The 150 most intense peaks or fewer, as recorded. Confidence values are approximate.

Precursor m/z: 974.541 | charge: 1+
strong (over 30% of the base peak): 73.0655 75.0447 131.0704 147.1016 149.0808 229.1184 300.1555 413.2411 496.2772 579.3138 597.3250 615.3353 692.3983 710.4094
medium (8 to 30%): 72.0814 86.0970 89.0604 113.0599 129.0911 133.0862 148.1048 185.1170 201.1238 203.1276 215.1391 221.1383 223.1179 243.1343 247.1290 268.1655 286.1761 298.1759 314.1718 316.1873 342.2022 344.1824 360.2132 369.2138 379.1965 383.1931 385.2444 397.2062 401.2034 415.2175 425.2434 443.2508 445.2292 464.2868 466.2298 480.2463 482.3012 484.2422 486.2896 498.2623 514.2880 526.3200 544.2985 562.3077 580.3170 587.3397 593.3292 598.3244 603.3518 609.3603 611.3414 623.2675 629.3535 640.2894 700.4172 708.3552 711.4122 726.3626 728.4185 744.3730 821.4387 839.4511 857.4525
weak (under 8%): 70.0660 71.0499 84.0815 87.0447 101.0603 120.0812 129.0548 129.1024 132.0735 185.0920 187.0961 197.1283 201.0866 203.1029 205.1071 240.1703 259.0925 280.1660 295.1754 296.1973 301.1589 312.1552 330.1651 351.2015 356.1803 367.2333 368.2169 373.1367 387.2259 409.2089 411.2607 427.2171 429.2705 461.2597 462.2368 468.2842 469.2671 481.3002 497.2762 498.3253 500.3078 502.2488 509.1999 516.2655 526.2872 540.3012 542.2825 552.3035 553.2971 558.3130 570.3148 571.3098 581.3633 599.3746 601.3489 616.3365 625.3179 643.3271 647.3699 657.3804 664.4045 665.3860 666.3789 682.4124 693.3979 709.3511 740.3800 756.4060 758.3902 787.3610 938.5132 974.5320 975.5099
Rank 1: VEALTTLEV
Chance of being right: 99%
Mods: none
Formula: C43H75N9O16
Theoretical neutral mass: 973.5332 Da
Bond coverage: 6 of 8
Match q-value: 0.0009
Observed mass: 973.534 Da
Order taken from the database: V1-E2, E8-V9
Fragment annotation: 300.1555 (b3), 597.3250 (b6-H2O), 496.2772 (b5-H2O), 710.4094 (b7-H2O), 413.2411 (b4), 615.3353 (b6), 229.1184 (b2), 298.1759 (internal LTT-H2O), 445.2292 (internal TTLE), 86.0970 (imm. L/I), 514.2880 (b5), 728.4185 (b7), 385.2444 (a4), 839.4511 (b8-H2O), 268.1655 (internal ALT-H2O), 415.2175 (internal EALT), 247.1290 (y2), 562.3077 (y5), 314.1718 (internal EAL), 286.1761 (internal ALT), 344.1824 (internal TLE), 72.0814 (imm. V), 486.2896 (a5), 342.2022 (y3-H2O), 598.3244 (b6-H2O isotope), 711.4122 (b7-H2O isotope), 316.1873 (internal LTT), 544.2985 (y5-H2O), 201.1238 (a2), 443.2508 (y4-H2O), 360.2132 (y3), 587.3397 (a6), 429.2705 (internal LTTL), 497.2762 (b5-H2O isotope), 616.3365 (b6 isotope), 387.2259 (internal ALTT), 461.2597 (y4), 301.1589 (b3 isotope), 657.3804 (y6-H2O)

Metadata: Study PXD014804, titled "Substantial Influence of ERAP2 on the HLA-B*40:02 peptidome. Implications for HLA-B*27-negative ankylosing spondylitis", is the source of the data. Species sampled: Homo sapiens. Conditions of this sample: strain: HMy2.C1R transfected with HLA-B*40:02; material: B lymphoblastoid cells; extract: HLA class I-bound peptides (W6/32 immunoaffinity, acid elution). Digestion enzyme: none used. Run on Q Exactive, fragmented with HCD.